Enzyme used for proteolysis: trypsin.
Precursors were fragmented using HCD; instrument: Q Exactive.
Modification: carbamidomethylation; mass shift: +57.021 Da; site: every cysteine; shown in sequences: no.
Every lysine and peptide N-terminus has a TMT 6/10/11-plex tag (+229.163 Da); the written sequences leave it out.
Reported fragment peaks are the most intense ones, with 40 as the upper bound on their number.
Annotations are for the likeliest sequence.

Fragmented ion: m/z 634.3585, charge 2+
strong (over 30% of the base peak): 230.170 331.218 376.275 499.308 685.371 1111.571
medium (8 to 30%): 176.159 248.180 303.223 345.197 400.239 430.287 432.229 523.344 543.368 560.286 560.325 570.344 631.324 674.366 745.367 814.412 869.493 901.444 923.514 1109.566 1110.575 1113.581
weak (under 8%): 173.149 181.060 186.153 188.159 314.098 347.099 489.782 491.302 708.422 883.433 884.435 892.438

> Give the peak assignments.
376.275 = y1 +K, 523.344 = y2 +F, 708.422 = y4 +AN, 923.514 = y6 +SQ, 345.197 = b1 +D, 432.229 = b2 +S, 560.286 = b3 +Q, 631.324 = b4 +A, 745.367 = b5 +N, 892.438 = b6 +F, 230.170 = tag ion

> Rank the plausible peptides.
- DSQANFK, 0.99